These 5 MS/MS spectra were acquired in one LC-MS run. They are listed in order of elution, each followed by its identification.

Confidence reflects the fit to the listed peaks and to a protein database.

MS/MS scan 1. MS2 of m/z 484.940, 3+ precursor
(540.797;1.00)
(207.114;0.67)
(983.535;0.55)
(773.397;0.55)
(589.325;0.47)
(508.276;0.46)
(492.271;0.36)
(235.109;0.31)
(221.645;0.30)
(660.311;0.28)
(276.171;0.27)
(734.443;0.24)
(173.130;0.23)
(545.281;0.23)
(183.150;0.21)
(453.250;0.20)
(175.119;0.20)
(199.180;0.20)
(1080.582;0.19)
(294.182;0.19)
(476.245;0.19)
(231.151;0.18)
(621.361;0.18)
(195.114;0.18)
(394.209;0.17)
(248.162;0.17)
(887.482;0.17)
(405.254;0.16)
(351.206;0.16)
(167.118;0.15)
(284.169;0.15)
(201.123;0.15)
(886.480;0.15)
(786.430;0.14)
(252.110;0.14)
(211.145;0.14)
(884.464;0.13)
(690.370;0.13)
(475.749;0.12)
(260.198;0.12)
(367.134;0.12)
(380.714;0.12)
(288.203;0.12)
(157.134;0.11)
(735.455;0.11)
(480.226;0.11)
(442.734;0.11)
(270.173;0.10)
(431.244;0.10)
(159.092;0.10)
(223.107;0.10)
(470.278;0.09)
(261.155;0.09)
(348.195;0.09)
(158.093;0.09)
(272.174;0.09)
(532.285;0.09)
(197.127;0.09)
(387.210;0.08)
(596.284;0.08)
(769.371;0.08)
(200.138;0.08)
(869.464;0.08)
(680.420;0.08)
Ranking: {"FKPPPILDNHFK": "99%"}
Modifications: none
Molecular formula: C71H105N17O16
Theoretical neutral mass: 1451.7925 Da
Share of listed intensity explained: 51%
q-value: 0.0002
Residues whose order the peaks leave open: F1-K2, F11-K12
Matched peaks:
(540.797;1.00) y9(2+)
(207.114;0.67) unknown
(983.535;0.55) y8
(773.397;0.55) y6
(589.325;0.47) y10(2+)
(508.276;0.46) unknown
(492.271;0.36) y8(2+)
(235.109;0.31) unknown
(221.645;0.30) unknown
(660.311;0.28) y5
(276.171;0.27) b2
(734.443;0.24) unknown
(173.130;0.23) unknown
(545.281;0.23) y4
(183.150;0.21) internal-PI-CO
(453.250;0.20) b4-NH3
(175.119;0.20) unknown
(199.180;0.20) unknown
(1080.582;0.19) y9
(294.182;0.19) y2
(476.245;0.19) unknown
(231.151;0.18) unknown
(621.361;0.18) unknown
(195.114;0.18) internal-PP
(394.209;0.17) unknown
(248.162;0.17) unknown
(887.482;0.17) y7 iso1
(405.254;0.16) internal-PPPI
(351.206;0.16) unknown
(167.118;0.15) internal-PP-CO
(284.169;0.15) b5(2+)
(201.123;0.15) unknown
(886.480;0.15) y7
(786.430;0.14) unknown
(252.110;0.14) internal-NH
(211.145;0.14) internal-PI
(884.464;0.13) unknown
(690.370;0.13) unknown
(475.749;0.12) unknown
(260.198;0.12) unknown
(367.134;0.12) internal-DNH
(380.714;0.12) unknown
(288.203;0.12) unknown
(157.134;0.11) unknown
(735.455;0.11) unknown
(480.226;0.11) internal-LDNH
(442.734;0.11) unknown
(270.173;0.10) unknown
(431.244;0.10) y3
(159.092;0.10) unknown
(223.107;0.10) unknown
(470.278;0.09) b4
(261.155;0.09) unknown
(348.195;0.09) unknown
(158.093;0.09) unknown
(272.174;0.09) unknown
(532.285;0.09) y9-NH3(2+)
(197.127;0.09) unknown
(387.210;0.08) unknown
(596.284;0.08) unknown
(769.371;0.08) unknown
(200.138;0.08) unknown
(869.464;0.08) unknown
(680.420;0.08) b6

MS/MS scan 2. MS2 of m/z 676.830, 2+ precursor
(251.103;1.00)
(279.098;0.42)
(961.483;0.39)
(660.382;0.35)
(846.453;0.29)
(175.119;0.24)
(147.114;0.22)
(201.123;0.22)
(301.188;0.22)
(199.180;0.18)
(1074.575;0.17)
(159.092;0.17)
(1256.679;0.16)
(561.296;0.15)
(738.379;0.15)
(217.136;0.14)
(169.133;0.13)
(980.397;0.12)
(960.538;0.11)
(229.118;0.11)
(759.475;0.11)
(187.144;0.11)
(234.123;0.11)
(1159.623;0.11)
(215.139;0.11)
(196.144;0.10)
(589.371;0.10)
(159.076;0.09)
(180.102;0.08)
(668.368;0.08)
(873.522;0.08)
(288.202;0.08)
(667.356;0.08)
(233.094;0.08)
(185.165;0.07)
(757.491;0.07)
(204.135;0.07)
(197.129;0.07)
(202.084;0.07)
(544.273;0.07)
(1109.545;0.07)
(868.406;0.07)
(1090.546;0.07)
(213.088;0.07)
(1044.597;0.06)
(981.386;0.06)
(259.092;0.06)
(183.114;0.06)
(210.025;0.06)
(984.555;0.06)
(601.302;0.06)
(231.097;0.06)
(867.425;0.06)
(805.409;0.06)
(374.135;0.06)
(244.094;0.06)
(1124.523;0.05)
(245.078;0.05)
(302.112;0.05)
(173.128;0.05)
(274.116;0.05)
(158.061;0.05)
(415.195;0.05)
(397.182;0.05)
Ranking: {"DYLDWVNNSVK": "99%"}
Modifications: none
Molecular formula: C61H89N15O20
Theoretical neutral mass: 1351.6408 Da
Share of listed intensity explained: 41%
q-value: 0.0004
Residues whose order the peaks leave open: D1-Y2, N7-V10
Matched peaks:
(251.103;1.00) a2
(279.098;0.42) b2
(961.483;0.39) y8
(660.382;0.35) y6
(846.453;0.29) y7
(175.119;0.24) unknown
(147.114;0.22) y1
(201.123;0.22) unknown
(301.188;0.22) unknown
(199.180;0.18) unknown
(1074.575;0.17) y9
(159.092;0.17) W immonium
(1256.679;0.16) unknown
(561.296;0.15) y5
(738.379;0.15) unknown
(217.136;0.14) unknown
(169.133;0.13) unknown
(980.397;0.12) unknown
(960.538;0.11) unknown
(229.118;0.11) unknown
(759.475;0.11) unknown
(187.144;0.11) unknown
(234.123;0.11) unknown
(1159.623;0.11) unknown
(215.139;0.11) unknown
(196.144;0.10) unknown
(589.371;0.10) unknown
(159.076;0.09) unknown
(180.102;0.08) unknown
(668.368;0.08) unknown
(873.522;0.08) unknown
(288.202;0.08) unknown
(667.356;0.08) unknown
(233.094;0.08) unknown
(185.165;0.07) unknown
(757.491;0.07) unknown
(204.135;0.07) unknown
(197.129;0.07) unknown
(202.084;0.07) unknown
(544.273;0.07) y5-NH3
(1109.545;0.07) unknown
(868.406;0.07) unknown
(1090.546;0.07) unknown
(213.088;0.07) unknown
(1044.597;0.06) unknown
(981.386;0.06) unknown
(259.092;0.06) unknown
(183.114;0.06) unknown
(210.025;0.06) unknown
(984.555;0.06) unknown
(601.302;0.06) unknown
(231.097;0.06) unknown
(867.425;0.06) unknown
(805.409;0.06) unknown
(374.135;0.06) unknown
(244.094;0.06) unknown
(1124.523;0.05) unknown
(245.078;0.05) unknown
(302.112;0.05) unknown
(173.128;0.05) unknown
(274.116;0.05) unknown
(158.061;0.05) unknown
(415.195;0.05) internal-VNNS
(397.182;0.05) unknown

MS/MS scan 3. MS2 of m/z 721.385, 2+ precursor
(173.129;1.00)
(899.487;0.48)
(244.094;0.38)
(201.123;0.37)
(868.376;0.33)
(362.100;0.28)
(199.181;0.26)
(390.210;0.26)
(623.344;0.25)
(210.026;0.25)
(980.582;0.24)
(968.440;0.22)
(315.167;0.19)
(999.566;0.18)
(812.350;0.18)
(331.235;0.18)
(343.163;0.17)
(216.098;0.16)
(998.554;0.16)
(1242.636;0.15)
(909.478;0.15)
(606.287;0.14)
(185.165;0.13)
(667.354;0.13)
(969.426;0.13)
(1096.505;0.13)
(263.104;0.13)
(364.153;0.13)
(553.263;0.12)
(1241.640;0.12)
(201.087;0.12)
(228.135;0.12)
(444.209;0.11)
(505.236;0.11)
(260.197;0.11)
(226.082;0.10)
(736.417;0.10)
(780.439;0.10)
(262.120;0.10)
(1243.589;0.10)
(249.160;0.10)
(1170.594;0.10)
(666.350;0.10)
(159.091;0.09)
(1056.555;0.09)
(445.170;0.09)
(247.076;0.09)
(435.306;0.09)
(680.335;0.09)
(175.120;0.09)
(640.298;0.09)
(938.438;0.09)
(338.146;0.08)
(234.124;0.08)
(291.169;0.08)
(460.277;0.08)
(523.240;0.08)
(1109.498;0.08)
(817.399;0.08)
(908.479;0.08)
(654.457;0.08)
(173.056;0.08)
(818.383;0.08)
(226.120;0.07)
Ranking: {"SINEVYIYEAIK": "99%"}
Modifications: none
Molecular formula: C67H104N14O21
Theoretical neutral mass: 1440.7500 Da
Share of listed intensity explained: 35%
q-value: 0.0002
Residues whose order the peaks leave open: S1-I2, Y6-I7, I11-K12
Matched peaks:
(173.129;1.00) a2
(899.487;0.48) y7
(244.094;0.38) unknown
(201.123;0.37) b2
(868.376;0.33) unknown
(362.100;0.28) unknown
(199.181;0.26) unknown
(390.210;0.26) unknown
(623.344;0.25) y5
(210.026;0.25) unknown
(980.582;0.24) unknown
(968.440;0.22) unknown
(315.167;0.19) b3
(999.566;0.18) unknown
(812.350;0.18) unknown
(331.235;0.18) y3
(343.163;0.17) internal-NEV
(216.098;0.16) unknown
(998.554;0.16) y8
(1242.636;0.15) y10 iso1
(909.478;0.15) unknown
(606.287;0.14) unknown
(185.165;0.13) unknown
(667.354;0.13) unknown
(969.426;0.13) unknown
(1096.505;0.13) unknown
(263.104;0.13) unknown
(364.153;0.13) internal-YEA
(553.263;0.12) unknown
(1241.640;0.12) y10
(201.087;0.12) unknown
(228.135;0.12) unknown
(444.209;0.11) b4
(505.236;0.11) unknown
(260.197;0.11) y2
(226.082;0.10) unknown
(736.417;0.10) unknown
(780.439;0.10) unknown
(262.120;0.10) unknown
(1243.589;0.10) unknown
(249.160;0.10) unknown
(1170.594;0.10) unknown
(666.350;0.10) unknown
(159.091;0.09) unknown
(1056.555;0.09) unknown
(445.170;0.09) unknown
(247.076;0.09) unknown
(435.306;0.09) unknown
(680.335;0.09) unknown
(175.120;0.09) unknown
(640.298;0.09) unknown
(938.438;0.09) unknown
(338.146;0.08) unknown
(234.124;0.08) unknown
(291.169;0.08) unknown
(460.277;0.08) y4
(523.240;0.08) unknown
(1109.498;0.08) unknown
(817.399;0.08) unknown
(908.479;0.08) unknown
(654.457;0.08) unknown
(173.056;0.08) unknown
(818.383;0.08) unknown
(226.120;0.07) unknown
Looks chimeric with: MDDLGVSMANMMK/2 at m/z 721.81, with b2 247.076, b3 362.100, y4 523.240, y7 812.350, y9 968.440

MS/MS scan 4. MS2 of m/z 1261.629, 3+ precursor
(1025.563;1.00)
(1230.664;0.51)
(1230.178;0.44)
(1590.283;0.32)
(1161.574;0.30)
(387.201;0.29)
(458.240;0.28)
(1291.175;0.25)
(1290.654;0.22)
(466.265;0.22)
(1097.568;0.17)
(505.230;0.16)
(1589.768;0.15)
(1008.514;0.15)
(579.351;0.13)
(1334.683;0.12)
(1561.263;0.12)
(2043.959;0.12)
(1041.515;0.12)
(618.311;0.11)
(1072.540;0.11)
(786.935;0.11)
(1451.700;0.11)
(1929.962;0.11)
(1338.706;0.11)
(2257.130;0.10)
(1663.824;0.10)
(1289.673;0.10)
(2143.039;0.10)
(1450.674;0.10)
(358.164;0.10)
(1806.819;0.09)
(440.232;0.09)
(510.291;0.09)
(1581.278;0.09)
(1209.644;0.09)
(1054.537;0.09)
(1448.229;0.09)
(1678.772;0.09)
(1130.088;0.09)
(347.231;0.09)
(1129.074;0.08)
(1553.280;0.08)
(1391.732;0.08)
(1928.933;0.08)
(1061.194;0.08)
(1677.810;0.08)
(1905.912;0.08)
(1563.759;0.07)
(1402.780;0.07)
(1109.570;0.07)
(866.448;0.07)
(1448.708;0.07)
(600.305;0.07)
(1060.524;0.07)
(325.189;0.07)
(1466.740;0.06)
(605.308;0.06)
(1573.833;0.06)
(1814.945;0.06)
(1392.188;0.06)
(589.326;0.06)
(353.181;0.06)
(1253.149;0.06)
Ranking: {"SLWAFGPENNSPNILVDDSLFQETNKENLYSIK": "90%"}
Modifications: none
Molecular formula: C170H256N42O56
Theoretical neutral mass: 3781.8475 Da
Share of listed intensity explained: 30%
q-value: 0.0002
Residues whose order the peaks leave open: S1-W3, P7-E8, N9-S11, P12-L15, D18-F21, T24-K26, E27-L29, S31-K33
Matched peaks:
(1025.563;1.00) unknown
(1230.664;0.51) unknown
(1230.178;0.44) unknown
(1590.283;0.32) y28(2+) iso1
(1161.574;0.30) unknown
(387.201;0.29) b3
(458.240;0.28) b4
(1291.175;0.25) unknown
(1290.654;0.22) y22(2+)
(466.265;0.22) unknown
(1097.568;0.17) unknown
(505.230;0.16) unknown
(1589.768;0.15) y28(2+)
(1008.514;0.15) unknown
(579.351;0.13) unknown
(1334.683;0.12) unknown
(1561.263;0.12) y27(2+)
(2043.959;0.12) y17
(1041.515;0.12) unknown
(618.311;0.11) unknown
(1072.540;0.11) unknown
(786.935;0.11) unknown
(1451.700;0.11) unknown
(1929.962;0.11) unknown
(1338.706;0.11) y11
(2257.130;0.10) unknown
(1663.824;0.10) unknown
(1289.673;0.10) unknown
(2143.039;0.10) y18
(1450.674;0.10) b26-NH3(2+)
(358.164;0.10) unknown
(1806.819;0.09) unknown
(440.232;0.09) b4-H2O
(510.291;0.09) y4
(1581.278;0.09) y28-NH3(2+)
(1209.644;0.09) y10
(1054.537;0.09) unknown
(1448.229;0.09) y25(2+)
(1678.772;0.09) unknown
(1130.088;0.09) unknown
(347.231;0.09) y3
(1129.074;0.08) unknown
(1553.280;0.08) unknown
(1391.732;0.08) unknown
(1928.933;0.08) y16
(1061.194;0.08) unknown
(1677.810;0.08) unknown
(1905.912;0.08) unknown
(1563.759;0.07) unknown
(1402.780;0.07) unknown
(1109.570;0.07) unknown
(866.448;0.07) y7
(1448.708;0.07) unknown
(600.305;0.07) unknown
(1060.524;0.07) unknown
(325.189;0.07) unknown
(1466.740;0.06) y12
(605.308;0.06) b5
(1573.833;0.06) unknown
(1814.945;0.06) unknown
(1392.188;0.06) unknown
(589.326;0.06) unknown
(353.181;0.06) unknown
(1253.149;0.06) unknown

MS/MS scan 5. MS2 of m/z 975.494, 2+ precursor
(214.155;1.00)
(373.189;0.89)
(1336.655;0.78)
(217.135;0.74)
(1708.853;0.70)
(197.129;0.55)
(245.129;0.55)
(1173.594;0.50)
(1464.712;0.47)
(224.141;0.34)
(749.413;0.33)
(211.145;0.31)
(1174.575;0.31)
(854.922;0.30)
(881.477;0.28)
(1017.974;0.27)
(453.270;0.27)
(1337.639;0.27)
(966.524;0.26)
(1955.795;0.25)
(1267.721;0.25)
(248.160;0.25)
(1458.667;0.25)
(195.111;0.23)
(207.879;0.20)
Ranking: {"QLPFQYYEFMEILTK": "90%"}
Modifications: none
Molecular formula: C94H136N18O25S
Theoretical neutral mass: 1948.9645 Da
Share of listed intensity explained: 70%
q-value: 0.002
Residues whose order the peaks leave open: Q1-L2, P3-F4, Y7-E8, F9-L13, T14-K15
Matched peaks:
(214.155;1.00) a2
(373.189;0.89) internal-PFQ
(1336.655;0.78) y10
(217.135;0.74) internal-PF-CO
(1708.853;0.70) y13
(197.129;0.55) unknown
(245.129;0.55) internal-PF
(1173.594;0.50) y9
(1464.712;0.47) y11
(224.141;0.34) b2-H2O
(749.413;0.33) unknown
(211.145;0.31) internal-LP
(1174.575;0.31) unknown
(854.922;0.30) y13(2+)
(881.477;0.28) y7
(1017.974;0.27) unknown
(453.270;0.27) unknown
(1337.639;0.27) unknown
(966.524;0.26) unknown
(1955.795;0.25) unknown
(1267.721;0.25) unknown
(248.160;0.25) y2
(1458.667;0.25) b11-H2O
(195.111;0.23) unknown
(207.879;0.20) unknown

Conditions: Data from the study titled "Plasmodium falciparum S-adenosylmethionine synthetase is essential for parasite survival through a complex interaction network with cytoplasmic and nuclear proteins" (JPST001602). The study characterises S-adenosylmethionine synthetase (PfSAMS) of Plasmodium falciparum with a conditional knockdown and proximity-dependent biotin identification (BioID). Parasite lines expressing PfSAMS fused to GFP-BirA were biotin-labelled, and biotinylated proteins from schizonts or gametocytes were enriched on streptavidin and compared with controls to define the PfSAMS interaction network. Conditions of this sample: organism: Plasmodium falciparum; strain: NF54; extract: streptavidin pull-down of biotinylated proteins; method: nanoLC-MS/MS Orbitrap Exploris 480 DDA positive mode. Enzyme: trypsin. Precursor fragmentation: HCD.